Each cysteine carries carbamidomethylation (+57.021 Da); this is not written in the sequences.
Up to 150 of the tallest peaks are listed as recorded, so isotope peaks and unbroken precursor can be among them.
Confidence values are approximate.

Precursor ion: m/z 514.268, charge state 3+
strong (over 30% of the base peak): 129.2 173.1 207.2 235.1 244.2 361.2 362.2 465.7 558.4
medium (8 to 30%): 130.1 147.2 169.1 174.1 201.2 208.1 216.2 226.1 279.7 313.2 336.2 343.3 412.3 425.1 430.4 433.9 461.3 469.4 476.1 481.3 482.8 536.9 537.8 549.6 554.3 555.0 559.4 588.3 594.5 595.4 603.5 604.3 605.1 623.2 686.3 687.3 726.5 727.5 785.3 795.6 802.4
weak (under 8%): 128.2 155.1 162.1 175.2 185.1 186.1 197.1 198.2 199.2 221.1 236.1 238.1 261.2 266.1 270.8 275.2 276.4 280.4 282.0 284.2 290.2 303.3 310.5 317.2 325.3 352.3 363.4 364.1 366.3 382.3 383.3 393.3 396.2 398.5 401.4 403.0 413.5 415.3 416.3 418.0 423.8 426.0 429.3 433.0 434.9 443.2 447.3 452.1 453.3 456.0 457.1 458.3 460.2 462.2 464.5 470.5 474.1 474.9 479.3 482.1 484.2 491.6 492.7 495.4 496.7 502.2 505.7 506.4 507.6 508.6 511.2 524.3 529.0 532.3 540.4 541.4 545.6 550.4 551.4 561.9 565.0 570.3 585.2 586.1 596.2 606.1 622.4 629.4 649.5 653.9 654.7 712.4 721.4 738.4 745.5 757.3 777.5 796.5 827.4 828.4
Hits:
- SFTPSKS(+79.97)PAPVSKK (98%)
Modified residues: phosphorylation on S7 | Chemical formula: C66H110N17O23P | From protein: Actin-binding protein (ABP1, P15891) | Position in protein: 163-176 | Organism: Saccharomyces cerevisiae | Measured neutral mass: 1539.782 Da
Peak identities: 129.2 [y1-H2O], 147.2 [y1], 207.2 [a2], 235.1 [b2], 275.2 [y2], 279.7 [y5^2+], 336.2 [b3], 362.2 [y3], 363.4 [y3 13C], 461.3 [y4], 465.7 [b13^3+], 555.0 [y10^2+], 558.4 [y5], 559.4 [y5 13C], 603.5 [y11^2+], 629.4 [y6], 726.5 [y7]

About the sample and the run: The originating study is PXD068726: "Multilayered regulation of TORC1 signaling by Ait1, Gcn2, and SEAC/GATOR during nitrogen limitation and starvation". Organism of origin: Saccharomyces cerevisiae. The protease used was trypsin. Mass spectrometer used: Orbitrap Fusion Lumos. Fragment m/z values are accurate only to about 0.5.